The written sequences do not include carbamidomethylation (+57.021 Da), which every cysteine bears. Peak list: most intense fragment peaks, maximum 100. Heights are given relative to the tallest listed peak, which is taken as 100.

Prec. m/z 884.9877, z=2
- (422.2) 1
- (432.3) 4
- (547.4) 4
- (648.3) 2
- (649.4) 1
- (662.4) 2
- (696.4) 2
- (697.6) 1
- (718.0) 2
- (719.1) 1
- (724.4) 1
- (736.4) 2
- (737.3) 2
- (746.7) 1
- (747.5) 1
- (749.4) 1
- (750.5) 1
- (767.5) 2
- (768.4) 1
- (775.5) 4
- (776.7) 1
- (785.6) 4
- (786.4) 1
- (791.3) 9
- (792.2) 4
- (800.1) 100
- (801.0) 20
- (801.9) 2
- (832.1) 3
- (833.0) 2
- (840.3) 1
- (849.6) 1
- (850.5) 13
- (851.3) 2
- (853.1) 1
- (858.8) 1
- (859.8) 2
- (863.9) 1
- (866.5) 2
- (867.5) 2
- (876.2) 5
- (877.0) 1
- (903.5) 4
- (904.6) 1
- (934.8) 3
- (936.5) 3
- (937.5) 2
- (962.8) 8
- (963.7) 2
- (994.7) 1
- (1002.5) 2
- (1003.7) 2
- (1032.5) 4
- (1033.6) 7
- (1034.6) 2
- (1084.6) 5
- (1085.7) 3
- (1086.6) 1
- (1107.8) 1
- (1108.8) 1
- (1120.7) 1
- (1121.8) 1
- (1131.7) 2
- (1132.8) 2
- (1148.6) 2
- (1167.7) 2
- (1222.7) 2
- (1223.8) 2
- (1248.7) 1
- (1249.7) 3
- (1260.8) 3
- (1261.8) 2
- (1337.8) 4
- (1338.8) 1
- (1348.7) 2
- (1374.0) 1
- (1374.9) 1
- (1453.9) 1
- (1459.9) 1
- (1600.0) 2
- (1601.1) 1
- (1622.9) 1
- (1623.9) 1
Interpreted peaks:
y4: 432.3
y5: 547.4
y6: 662.4
y7: 775.5
y15-18(2+): 791.3
y15(2+): 800.1
b9: 866.5
precursor-18(2+): 876.2
y8: 903.5
y8 13C: 904.6
y9: 1002.5
y9 13C: 1003.7
b12: 1222.7
b12 13C: 1223.8
y11: 1260.8
y11 13C: 1261.8
b13: 1337.8
b13 13C: 1338.8
ID: AVPGAIEEVKIDDATLK
Confidence in the match: 0.99
Modifications: none; Monoisotopic mass: 1767.9618 Da; Explained intensity: 50%; Bonds covered: 8 of 16; Measured neutral mass: 1767.961 Da

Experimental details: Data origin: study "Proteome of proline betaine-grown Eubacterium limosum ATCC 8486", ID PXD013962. Material from Eubacterium limosum was analysed. Recorded for this sample: strain: ATCC 8486; material: cells; medium: defined medium with 50 mM proline betaine; treatment: growth substrate proline betaine. Enzymatic digestion was performed using trypsin. The instrument used was Orbitrap Fusion. Low-resolution MS/MS; allow 0.5 m/z on fragment masses.